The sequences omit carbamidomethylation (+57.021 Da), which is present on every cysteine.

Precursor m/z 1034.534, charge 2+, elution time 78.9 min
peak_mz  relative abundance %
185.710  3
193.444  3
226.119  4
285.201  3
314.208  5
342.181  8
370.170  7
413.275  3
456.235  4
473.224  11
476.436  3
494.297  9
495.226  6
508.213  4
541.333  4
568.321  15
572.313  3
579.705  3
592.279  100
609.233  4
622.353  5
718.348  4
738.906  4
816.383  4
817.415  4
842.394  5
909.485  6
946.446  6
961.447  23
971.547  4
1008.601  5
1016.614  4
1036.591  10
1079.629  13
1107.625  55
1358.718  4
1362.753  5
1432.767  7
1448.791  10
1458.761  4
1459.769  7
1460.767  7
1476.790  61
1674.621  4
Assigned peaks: 495.226 = y4+, 592.279 = y5+ +P, 961.447 = y9+, 285.201 = b2+ +RK, 568.321 = b5+ +PAD, 1036.591 = b9+, 1107.625 = b10+ +A, 1362.753 = b13+ +PGT, 1476.790 = b14+ +N, 738.906 = b14++, 909.485 = b17++ +PPF, 622.353 = b12-H2O++, 1459.769 = b14-NH3+, 1008.601 = a9+, 1079.629 = a10+, 1448.791 = a14+, 226.119 = APG internal, 342.181 = PPF internal, 370.170 = PGTN internal, 473.224 = PPFM internal, 1460.767 = b14-NH3+ isotope
Plausible peptides:
* RKPADLQNLAPGTNPPFMT 90%
PTMs: none
Elemental formula: C91H146N26O27S
Calculated mass: 2067.0571 Da
Share of listed intensity explained: 79%
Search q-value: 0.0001
From protein: Chloride intracellular channel protein 6 (CLIC6, Q96NY7)
Residues: 513-531
Taxon: Homo sapiens
Termini: one end was not made by the enzyme
Stretches of unproven order: R1-K2, P3-D5, L6-L9, P11-T13, P16-F17, M18-T19

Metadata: The sample under study is from Homo sapiens. Sample details: material: retinal pigment epithelium, organelle-enriched fraction; clinical group: early AMD (Minnesota Grading System stage 2). Protease: trypsin. Tandem mass spectra were obtained on Orbitrap Fusion Lumos.